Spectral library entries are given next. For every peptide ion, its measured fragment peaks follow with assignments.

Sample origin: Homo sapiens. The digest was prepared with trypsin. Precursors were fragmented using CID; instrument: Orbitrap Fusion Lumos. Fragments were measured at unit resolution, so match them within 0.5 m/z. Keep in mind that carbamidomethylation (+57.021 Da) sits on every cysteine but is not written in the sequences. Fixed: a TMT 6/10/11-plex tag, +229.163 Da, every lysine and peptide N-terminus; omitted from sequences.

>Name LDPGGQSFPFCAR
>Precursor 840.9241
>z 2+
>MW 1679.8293
               m/z  RelativeIntensity                Ion
             315.2               0.02                 a1
             343.3               0.05                 b1
             376.3               0.02
             457.6               0.02
             458.3               0.51                 b2
             458.9               0.02
             473.4               0.05
             505.3               0.01
             576.2               0.02
             633.4               0.02             y5-NH3
             650.4               0.05                 y5
             669.5               0.02
             691.9               0.05
             723.3               0.02
             774.5               0.02
             795.5               0.02
             797.5               0.04
             810.9               0.02
             819.8               0.02
             832.1               0.04    precursor-H2O++
             884.5               0.04
             958.6               0.04
            1003.6               0.01
            1012.6               0.02
            1013.5               0.02             b8-H2O
            1031.6               0.06                 b8
            1126.6               0.01
            1206.6               0.02
            1207.6               0.02
            1208.5               0.05
            1223.6               1.00                y11
            1224.6               0.07            y11 M+1
            1338.6               0.06                y12
            1451.7               0.01
            1506.8               0.02                b12
            1522.8               0.03
            1523.8               0.02
            1524.7               0.02
            1525.7               0.02
            1526.8               0.01
END
Conf.: 0.99

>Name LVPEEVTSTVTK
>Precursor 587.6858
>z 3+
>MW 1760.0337
               m/z  RelativeIntensity                Ion
             376.3               0.17                 y1
             377.3               0.04             y1 M+1
             424.6               0.01
             448.7               0.02               b6++
             449.4               0.03
             473.4               0.01
             477.4               0.58                 y2
             478.4               0.21             y2 M+1
             490.7               0.02
             499.7               0.09               b7++
             524.7               0.03
             525.4               0.06
             534.1               0.06
             543.1               0.01
             549.9               0.03
             556.3               0.02
             558.4               0.01
             561.4               0.01
             562.7               0.01
             566.6               0.01
             567.4               0.02
             570.1               0.06
             571.0               0.01
             573.3               0.02
             575.3               0.03
             576.2               0.78                 y3
             577.5               0.03
             582.0               0.01
             625.3               0.02
             633.8               0.24          b10-H2O++
             634.4               1.00
             643.3               0.40              b10++
             644.0               0.02
             677.5               0.01
             693.4               0.06              b11++
             694.0               0.34
             797.5               0.01
             881.7               0.01
             896.6               0.01
             897.5               0.02
END
Conf.: 0.99

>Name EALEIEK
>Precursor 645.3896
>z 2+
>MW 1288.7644
               m/z  RelativeIntensity                Ion
             230.2               0.38
             331.2               0.31                 a1
             359.2               0.60                 b1
             376.2               0.86                 y1
             402.3               0.15                 a2
             430.2               0.60                 b2
             505.3               0.57                 y2
             515.4               0.17                 a3
             540.3               0.15
             543.4               0.76                 b3
             566.6               0.13
             608.4               0.09
             612.3               0.09
             613.4               0.09
             617.5               0.09
             618.4               0.90                 y3
             623.5               0.15
             624.5               0.42
             627.4               0.13
             628.5               0.11
             630.2               0.10
             636.5               0.63    precursor-H2O++
             660.5               0.09
             672.4               1.00                 b4
             729.6               0.17             y4-H2O
             747.5               0.72                 y4
             785.5               0.59                 b5
             824.2               0.09
             860.6               0.58                 y5
             914.6               0.74                 b6
             931.6               0.90                 y6
             932.6               0.28             y6 M+1
            1001.5               0.11
            1060.7               0.44
            1117.6               0.08
            1131.7               0.84
            1132.7               0.86
            1133.6               0.37
            1134.7               0.49
            1135.7               0.58
END
Conf.: 0.99

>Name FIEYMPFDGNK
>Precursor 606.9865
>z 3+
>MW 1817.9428
               m/z  RelativeIntensity                Ion
             310.3               0.04
             360.2               0.12
             376.3               0.09                 y1
             445.0               0.23           y6-H2O++
             453.9               1.00               y6++
             457.3               0.07               b5++
             475.3               0.05
             489.1               0.07
             490.3               0.07
             500.8               0.08
             505.9               0.08               b6++
             517.2               0.03
             519.4               0.06               y7++
             530.3               0.04             y3-NH3
             547.4               0.16                 y3
             557.3               0.10
             560.9               0.12
             579.5               0.05               b7++
             586.4               0.10
             589.2               0.18
             591.2               0.05
             595.2               0.09
             598.3               0.06
             619.4               0.04                 b3
             636.9               0.04               b8++
             645.3               0.03             y4-NH3
             646.1               0.04
             662.4               0.10                 y4
             665.5               0.05
             699.5               0.08
             782.5               0.19                 b4
             809.6               0.04                 y5
             870.6               0.10
             888.6               0.04             y6-H2O
             902.5               0.07
             903.6               0.18
             906.6               0.11                 y6
             913.5               0.75                 b5
             914.6               0.13             b5 M+1
             983.7               0.07
END
Conf.: 0.99